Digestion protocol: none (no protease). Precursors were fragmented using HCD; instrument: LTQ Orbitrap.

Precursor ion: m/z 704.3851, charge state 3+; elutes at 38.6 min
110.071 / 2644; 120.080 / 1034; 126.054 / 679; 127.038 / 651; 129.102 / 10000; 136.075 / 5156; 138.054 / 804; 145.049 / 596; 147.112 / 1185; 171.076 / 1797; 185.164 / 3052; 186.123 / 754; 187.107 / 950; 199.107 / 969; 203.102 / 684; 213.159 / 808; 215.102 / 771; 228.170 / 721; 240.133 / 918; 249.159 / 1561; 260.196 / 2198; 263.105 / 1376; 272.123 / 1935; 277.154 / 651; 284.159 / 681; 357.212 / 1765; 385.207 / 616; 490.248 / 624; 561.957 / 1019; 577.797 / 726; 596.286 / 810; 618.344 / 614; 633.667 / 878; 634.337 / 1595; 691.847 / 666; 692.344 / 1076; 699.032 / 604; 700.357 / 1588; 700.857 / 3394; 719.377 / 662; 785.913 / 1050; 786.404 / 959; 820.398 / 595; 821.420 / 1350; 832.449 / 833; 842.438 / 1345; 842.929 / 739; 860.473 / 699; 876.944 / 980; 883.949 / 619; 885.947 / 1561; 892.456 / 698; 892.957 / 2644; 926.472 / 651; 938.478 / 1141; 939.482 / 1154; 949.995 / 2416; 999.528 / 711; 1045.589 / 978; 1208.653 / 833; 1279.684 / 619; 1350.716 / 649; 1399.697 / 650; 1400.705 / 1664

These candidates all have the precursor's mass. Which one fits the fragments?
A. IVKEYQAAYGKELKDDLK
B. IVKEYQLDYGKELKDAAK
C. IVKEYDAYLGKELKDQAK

Option A.

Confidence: firm, 99%
Fragment ions:
y1	147.112
y2	260.196
y4	490.248
y5	618.344
y7	860.473
y9	1045.589
y10	1208.653
y11	1279.684
y12	1350.716
y14^2+	821.420
y15^2+	885.947
y16^2+	949.995
y16^3+	633.667
y17^2+	999.528
b2	213.159
b7	832.449
b16^2+	926.472
y1-H2O	129.102
y3-H2O	357.212
y15-H2O^2+	876.944
a2	185.164
immonium Y	136.075